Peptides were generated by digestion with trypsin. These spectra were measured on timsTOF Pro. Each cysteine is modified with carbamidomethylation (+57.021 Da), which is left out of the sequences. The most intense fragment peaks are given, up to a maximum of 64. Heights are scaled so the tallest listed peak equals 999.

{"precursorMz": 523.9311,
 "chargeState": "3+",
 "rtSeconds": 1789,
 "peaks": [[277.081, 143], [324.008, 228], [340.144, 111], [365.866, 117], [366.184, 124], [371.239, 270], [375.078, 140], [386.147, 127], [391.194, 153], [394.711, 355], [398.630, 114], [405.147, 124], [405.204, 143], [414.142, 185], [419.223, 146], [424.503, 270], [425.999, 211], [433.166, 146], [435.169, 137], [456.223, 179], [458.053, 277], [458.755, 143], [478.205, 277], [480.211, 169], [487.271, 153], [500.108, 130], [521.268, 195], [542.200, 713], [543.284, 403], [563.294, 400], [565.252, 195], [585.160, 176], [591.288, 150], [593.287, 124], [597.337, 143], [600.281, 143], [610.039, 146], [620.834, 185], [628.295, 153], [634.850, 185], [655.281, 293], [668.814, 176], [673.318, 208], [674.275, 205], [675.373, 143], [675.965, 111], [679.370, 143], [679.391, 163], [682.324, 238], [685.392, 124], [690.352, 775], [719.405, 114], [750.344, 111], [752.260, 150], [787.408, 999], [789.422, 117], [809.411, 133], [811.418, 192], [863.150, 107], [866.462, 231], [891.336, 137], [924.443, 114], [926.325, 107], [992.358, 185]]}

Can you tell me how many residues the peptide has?
Length: 13 residues.

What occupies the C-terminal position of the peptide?
Arginine, i.e. R.

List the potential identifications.
HM(ox)EQLKPFGDVPR [near certain]

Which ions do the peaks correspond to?
371.239 y3+; 386.147 a3+; 414.142 b3+; 478.205 b4-CH4SO+; 542.200 b4+; 543.284 y5+; 591.288 b5-CH4SO+; 600.281 b10++; 655.281 b5+; 673.318 y6-NH3+; 690.352 y6+; 787.408 y7+

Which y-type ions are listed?
y3, y5, y6 and y7.

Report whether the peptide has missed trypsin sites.
Missed cleavages: none.

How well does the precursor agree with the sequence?
Using the theoretical m/z of 523.9329, one obtains an error of -3.5 ppm.

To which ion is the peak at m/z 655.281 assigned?
The signal at m/z 655.281 corresponds to b5+, namely the first 5 residues (HMEQL), charge 1+.